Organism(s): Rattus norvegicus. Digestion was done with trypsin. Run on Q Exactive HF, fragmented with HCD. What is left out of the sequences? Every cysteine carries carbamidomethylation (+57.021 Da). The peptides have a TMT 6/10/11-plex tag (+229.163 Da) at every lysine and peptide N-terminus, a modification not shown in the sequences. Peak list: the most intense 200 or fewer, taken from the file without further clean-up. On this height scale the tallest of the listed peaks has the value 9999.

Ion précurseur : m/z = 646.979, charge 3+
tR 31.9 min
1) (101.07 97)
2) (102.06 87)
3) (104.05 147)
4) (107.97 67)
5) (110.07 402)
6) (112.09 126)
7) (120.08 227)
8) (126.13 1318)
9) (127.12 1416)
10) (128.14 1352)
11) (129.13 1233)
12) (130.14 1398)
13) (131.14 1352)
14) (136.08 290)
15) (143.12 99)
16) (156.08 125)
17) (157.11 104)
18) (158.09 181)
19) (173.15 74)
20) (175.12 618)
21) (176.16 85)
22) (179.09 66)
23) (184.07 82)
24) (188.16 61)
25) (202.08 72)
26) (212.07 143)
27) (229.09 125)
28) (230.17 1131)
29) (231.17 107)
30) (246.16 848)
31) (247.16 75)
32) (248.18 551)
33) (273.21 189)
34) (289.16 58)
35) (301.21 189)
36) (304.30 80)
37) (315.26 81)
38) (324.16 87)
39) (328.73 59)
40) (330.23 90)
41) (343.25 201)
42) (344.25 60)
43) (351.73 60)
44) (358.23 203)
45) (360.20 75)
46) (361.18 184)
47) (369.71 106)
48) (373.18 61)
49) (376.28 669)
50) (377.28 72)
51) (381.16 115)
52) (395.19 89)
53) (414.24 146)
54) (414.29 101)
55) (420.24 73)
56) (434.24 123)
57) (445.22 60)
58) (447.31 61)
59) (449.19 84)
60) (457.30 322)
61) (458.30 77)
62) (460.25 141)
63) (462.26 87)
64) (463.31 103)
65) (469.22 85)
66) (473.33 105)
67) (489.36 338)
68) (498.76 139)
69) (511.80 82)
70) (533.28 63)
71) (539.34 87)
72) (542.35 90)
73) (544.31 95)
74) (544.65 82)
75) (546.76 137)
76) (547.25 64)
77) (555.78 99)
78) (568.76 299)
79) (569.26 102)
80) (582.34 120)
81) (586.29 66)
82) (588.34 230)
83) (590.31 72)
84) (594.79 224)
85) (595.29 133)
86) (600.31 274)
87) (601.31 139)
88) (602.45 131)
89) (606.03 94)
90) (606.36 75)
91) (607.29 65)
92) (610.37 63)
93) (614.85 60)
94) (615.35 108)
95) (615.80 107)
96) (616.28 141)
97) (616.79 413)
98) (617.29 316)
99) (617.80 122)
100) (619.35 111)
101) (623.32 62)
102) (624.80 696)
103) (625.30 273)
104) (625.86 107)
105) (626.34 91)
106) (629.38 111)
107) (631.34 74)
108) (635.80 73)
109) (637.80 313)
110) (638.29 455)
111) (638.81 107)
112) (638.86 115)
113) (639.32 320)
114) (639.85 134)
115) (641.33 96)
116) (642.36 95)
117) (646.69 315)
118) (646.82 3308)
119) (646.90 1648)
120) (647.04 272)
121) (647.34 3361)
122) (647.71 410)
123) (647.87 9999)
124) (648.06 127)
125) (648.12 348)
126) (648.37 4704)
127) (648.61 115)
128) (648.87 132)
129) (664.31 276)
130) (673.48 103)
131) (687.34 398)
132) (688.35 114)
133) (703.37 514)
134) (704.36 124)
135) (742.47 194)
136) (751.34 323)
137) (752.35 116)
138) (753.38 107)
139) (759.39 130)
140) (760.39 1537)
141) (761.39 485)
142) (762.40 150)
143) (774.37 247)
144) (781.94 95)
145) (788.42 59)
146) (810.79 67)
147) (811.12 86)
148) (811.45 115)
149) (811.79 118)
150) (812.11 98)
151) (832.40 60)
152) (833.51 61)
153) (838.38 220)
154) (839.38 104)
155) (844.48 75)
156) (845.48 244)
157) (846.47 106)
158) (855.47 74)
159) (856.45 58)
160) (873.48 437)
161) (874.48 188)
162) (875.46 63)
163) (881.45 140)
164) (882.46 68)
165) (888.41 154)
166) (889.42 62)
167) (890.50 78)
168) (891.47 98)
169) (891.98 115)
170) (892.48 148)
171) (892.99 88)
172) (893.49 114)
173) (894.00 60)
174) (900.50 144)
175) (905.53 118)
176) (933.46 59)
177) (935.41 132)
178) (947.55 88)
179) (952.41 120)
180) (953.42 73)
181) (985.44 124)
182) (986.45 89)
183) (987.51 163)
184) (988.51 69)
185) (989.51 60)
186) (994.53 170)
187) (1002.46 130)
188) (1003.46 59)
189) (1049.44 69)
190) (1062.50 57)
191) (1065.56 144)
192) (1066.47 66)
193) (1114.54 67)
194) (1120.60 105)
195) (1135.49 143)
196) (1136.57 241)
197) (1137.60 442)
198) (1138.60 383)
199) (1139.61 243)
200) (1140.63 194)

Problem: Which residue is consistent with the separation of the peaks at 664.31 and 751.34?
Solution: Between the peaks lies a gap of 87.03, matching serine (S), for which the residue mass is 87.03.

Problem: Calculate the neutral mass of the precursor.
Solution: 1937.915 Da, i.e. (m/z − 1.00728) × 3.

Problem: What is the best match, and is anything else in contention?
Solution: INMN[Deamidated]GINNSSGM[Oxidation]VDAR, 99%

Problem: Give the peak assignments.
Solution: b5 (760.39), reporter ion (127.12), reporter ion (130.14), reporter ion (128.14), reporter ion (131.14), reporter ion (126.13), reporter ion (129.13), cleaved tag (230.17), y2 (246.16), y1 (175.12), b4 (703.37), b5 13C (761.39), b6 (873.48), y7-CH4SO (687.34), y7 (751.34), b2 (457.30), y6 (664.31), y6-CH4SO (600.31), y8-CH4SO (774.37), a6 (845.48), b3 (588.34), y8 (838.38), b1 (343.25), b6 13C (874.48), y3 (361.18), y1-NH3 (158.09), b7 (987.51), b5 13C2 (762.40), imm(M) (104.05), y4 (460.25), y6-CH4SO 13C (601.31), y10-CH4SO (1002.46), imm(R-NH3) (112.09), y9 (952.41), y7 13C (752.35), y7-CH4SO 13C (688.35), cleaved tag 13C (231.17), y1-H2O (157.11), y8 13C (839.38), a1 (315.26), b2 13C (458.30), y2 13C (247.16), b6-H2O (855.47), y9 13C (953.42), b7 13C (988.51), y10-NH3 (1049.44), y10 (1066.47), y5 (607.29), b7 13C2 (989.51), b1 13C (344.25), y10-CH4SO 13C (1003.46), b6-NH3 (856.45)

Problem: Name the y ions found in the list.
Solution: y1, y2, y3, y4, y5, y6, y7, y8, y9 and y10.

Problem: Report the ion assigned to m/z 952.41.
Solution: m/z 952.41 corresponds to y9, i.e. the last 9 residues (NSSGMVDAR), charge 1+.

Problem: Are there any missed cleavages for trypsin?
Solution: The peptide contains none.

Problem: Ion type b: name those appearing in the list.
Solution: b1, b2, b3, b4, b5, b6 and b7.